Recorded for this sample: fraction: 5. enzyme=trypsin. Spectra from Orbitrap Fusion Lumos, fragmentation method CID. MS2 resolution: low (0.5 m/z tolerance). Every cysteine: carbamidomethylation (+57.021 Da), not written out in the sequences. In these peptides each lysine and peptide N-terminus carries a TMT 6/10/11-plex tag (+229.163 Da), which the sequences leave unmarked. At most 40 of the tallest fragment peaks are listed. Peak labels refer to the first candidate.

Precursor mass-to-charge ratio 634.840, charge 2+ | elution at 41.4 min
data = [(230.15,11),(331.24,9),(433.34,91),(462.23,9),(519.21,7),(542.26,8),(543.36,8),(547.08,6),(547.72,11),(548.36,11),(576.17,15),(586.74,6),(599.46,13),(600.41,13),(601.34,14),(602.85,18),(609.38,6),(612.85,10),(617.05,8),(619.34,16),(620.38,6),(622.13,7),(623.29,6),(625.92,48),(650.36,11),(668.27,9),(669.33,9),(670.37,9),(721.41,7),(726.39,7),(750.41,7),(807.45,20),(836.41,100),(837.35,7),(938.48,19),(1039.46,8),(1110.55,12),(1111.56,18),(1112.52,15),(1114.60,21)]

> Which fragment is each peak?
433.34: y2, 548.36: y3, 619.34: y4, 750.41: y5, 807.45: y6, 938.48: y7, 331.24: b1, 462.23: b2, 519.21: b3, 650.36: b4, 721.41: b5, 836.41: b6, 601.34: y4-18, 625.92: p-18^2+, 620.38: y4 isotope, 837.35: b6 isotope

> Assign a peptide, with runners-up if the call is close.
#1 TMGMADGK - very high, 99%

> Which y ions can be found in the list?
y2, y3, y4, y5, y6 and y7.

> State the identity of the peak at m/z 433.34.
Ion y2 is the peak at m/z 433.34: the last 2 residues (GK), charge 1+.

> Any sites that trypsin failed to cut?
No.

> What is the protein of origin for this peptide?
Deubiquitinating protein VCPIP1 (VCPIP1, Q96JH7), residues 931 to 938.